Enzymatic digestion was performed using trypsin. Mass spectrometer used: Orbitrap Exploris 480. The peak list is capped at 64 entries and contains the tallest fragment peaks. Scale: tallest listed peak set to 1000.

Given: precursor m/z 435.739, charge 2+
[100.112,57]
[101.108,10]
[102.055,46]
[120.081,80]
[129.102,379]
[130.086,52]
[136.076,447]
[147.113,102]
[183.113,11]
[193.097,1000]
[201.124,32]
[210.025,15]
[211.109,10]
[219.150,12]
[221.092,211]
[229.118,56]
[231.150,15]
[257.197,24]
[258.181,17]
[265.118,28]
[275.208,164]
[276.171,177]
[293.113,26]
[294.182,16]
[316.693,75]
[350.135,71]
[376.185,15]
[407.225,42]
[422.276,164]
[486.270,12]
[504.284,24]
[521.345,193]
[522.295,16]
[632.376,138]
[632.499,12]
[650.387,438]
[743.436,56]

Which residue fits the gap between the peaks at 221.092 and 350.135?
The separation is 129.043, consistent with glutamate (E) at residue mass 129.043.

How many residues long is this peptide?
The peptide has 7 residues.

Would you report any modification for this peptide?
No modifications to list.

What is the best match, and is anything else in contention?
GYEVFKK (0.99)

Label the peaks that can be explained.
y1 147.113 | y2 275.208 | y3 422.276 | y4 521.345 | y5 650.387 | y6++ 407.225 | b2 221.092 | b3 350.135 | y1-H2O 129.102 | y1-NH3 130.086 | y2-H2O 257.197 | y2-NH3 258.181 | y5-H2O 632.376 | y5-H2O++ 316.693 | a2 193.097 | internal-EV-CO 201.124 | internal-EV-H2O 211.109 | internal-EV 229.118 | internal-YE-CO 265.118 | internal-FK 276.171 | internal-YE 293.113 | internal-EVF 376.185 | internal-EVFK 504.284 | imm K 101.108 | imm E 102.055 | imm F 120.081 | imm Y 136.076